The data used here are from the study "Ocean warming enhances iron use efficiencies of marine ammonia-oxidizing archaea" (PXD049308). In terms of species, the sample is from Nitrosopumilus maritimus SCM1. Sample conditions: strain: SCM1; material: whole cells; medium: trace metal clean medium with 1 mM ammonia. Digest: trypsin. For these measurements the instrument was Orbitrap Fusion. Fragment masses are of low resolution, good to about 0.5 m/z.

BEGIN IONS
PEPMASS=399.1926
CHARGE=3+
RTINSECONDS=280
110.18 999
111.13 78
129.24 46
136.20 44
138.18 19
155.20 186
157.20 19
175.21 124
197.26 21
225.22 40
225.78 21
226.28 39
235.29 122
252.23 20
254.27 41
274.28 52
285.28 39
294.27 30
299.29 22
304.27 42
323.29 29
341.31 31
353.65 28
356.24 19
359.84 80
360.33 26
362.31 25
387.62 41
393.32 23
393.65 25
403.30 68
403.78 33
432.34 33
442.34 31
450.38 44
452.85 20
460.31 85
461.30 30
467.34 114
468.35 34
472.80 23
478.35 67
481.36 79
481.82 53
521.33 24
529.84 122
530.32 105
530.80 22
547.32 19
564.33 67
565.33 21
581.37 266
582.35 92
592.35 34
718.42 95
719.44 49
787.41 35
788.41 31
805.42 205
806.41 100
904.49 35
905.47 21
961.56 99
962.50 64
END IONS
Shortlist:
- HPGVSHNYER (0.99)
Mods: none; Molecular formula: C51H74N18O16; Monoisotopic mass: 1194.5530 Da; Error: +2.5 ppm; Share of listed intensity explained: 71%; Protein match: siroheme decarboxylase (Nmar_0512, A9A1Z5); Position in protein: 91-100; Precursor neutral mass: 1194.556 Da
Fragment assignments:
* 110.18 = imm H
* 136.20 = imm Y
* 157.20 = y(1)-H2O
* 175.21 = y(1)
* 235.29 = b(2)
* 274.28 = b(3)-H2O
* 304.27 = y(2)
* 359.84 = y(5) 2+
* 403.30 = y(6) 2+
* 452.85 = y(7) 2+
* 460.31 = b(5)-H2O
* 461.30 = b(5)-H2O isotope
* 467.34 = y(3)
* 468.35 = y(3) isotope
* 478.35 = b(5)
* 481.36 = y(8) 2+
* 529.84 = y(9) 2+
* 564.33 = y(4)-NH3
* 565.33 = y(4)-NH3 isotope
* 581.37 = y(4)
* 582.35 = y(4) isotope
* 718.42 = y(5)
* 719.44 = y(5) isotope
* 787.41 = y(6)-H2O
* 805.42 = y(6)
* 806.41 = y(6) isotope
* 904.49 = y(7)
* 905.47 = y(7) isotope
* 961.56 = y(8)
* 962.50 = y(8) isotope